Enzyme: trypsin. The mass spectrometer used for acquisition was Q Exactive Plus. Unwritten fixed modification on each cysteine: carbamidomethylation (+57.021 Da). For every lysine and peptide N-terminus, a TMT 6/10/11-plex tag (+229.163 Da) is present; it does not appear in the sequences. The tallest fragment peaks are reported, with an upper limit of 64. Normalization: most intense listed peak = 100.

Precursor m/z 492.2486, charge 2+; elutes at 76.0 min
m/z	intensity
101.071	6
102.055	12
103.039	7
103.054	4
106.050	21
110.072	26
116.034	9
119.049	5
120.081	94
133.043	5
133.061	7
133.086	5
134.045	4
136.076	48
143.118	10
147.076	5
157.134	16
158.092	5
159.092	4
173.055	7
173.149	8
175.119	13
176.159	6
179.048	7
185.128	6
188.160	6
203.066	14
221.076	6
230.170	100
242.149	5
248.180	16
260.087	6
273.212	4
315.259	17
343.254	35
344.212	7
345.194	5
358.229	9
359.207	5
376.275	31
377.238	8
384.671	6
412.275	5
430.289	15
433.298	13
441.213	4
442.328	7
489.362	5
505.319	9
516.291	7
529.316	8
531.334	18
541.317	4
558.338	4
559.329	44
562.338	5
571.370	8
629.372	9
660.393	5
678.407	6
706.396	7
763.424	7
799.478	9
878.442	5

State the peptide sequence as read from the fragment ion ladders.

The precursor, m/z 492.2486 with charge state 2+, has neutral mass 982.483 Da.

b ions: N-terminus first, starting mass one proton (1.007):
b1 343.254: +342.247 = L/I with the terminal +229.16
b2 430.289: +87.035 = S
b3 559.329: +129.040 = E
b4 706.396: +147.067 = F
b5 763.424: +57.028 = G
b6 878.442: +115.018 = D
The whole peptide (MH+ - H2O) lies 87.04 above the last b ion, matching S

The match is ISEFGDS (calculated mass 982.481 Da). Caveat: nothing in these steps tells L from I.

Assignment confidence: 0.98
Annotation: imm. E = 102.06, y1 = 106.05, imm. F = 120.08, y2-18 = 203.07, y2 = 221.08, tag ion = 230.17, y3-18 = 260.09, a1 = 315.26, b1 = 343.25, b2-18 = 412.28, b2 = 430.29, a3 = 531.33, b3-18 = 541.32, b3 = 559.33, b4 = 706.40, b5 = 763.42, b6 = 878.44